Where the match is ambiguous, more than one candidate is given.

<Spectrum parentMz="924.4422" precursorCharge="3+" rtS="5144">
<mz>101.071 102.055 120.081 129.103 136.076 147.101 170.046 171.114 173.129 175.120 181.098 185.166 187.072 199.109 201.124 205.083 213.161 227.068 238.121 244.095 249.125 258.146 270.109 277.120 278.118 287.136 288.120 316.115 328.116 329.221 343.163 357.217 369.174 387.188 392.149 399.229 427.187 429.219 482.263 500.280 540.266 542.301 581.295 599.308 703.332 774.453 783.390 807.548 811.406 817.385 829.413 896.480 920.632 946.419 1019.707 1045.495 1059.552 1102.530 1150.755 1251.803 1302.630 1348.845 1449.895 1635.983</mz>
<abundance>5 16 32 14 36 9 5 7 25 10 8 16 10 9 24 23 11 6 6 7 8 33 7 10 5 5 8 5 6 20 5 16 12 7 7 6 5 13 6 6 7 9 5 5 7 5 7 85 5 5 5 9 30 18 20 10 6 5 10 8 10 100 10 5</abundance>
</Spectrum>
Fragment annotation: imm(E) = 102.055, imm(F) = 120.081, imm(Y) = 136.076, a2 = 173.129, y2-H2O = 187.072, b2 = 201.124, y2 = 205.083, b3 = 258.146, y3-H2O = 316.115, a4 = 329.221, NEV internal = 343.163, b4 = 357.217
Interpretation: TVGVPNDVLYNEVYEGPTLTEFEDA
Confidence: tentative
Observed mass: 2770.305 Da

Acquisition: The sample was prepared from Saccharomyces cerevisiae. Experimental condition: material: mitochondria; genotype: wild type; method: Orbitrap Exploris 480, DDA positive mode. Peptides were produced with trypsin as the protease. Fragmentation | HCD.